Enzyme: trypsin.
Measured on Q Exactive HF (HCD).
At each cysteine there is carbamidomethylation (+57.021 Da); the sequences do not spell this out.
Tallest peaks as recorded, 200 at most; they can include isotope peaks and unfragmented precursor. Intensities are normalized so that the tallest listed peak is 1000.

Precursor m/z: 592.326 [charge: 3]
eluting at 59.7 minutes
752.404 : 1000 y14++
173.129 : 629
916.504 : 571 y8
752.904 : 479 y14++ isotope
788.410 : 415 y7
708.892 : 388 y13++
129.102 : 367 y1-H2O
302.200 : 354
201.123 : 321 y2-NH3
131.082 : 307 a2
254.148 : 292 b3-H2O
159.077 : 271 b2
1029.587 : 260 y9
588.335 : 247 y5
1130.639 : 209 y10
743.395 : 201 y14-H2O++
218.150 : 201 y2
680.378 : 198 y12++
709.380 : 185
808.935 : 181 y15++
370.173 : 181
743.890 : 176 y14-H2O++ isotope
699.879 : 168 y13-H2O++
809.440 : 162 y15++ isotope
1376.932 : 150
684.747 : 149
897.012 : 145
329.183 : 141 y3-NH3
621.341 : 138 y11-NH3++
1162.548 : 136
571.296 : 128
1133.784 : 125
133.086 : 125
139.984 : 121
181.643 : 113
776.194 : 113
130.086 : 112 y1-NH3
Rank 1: ASLSGTQTIKAELEQAK
Confidence: 99%
Elemental formula: C75H131N21O28
Monoisotopic mass: 1773.9472 Da
Explained intensity: 72%
Bond coverage: 10 of 16
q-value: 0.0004
Observed mass: 1773.956 Da
Stretches of unproven order: A1-S2, T6-Q7, A11-E12, L13-Q15, A16-K17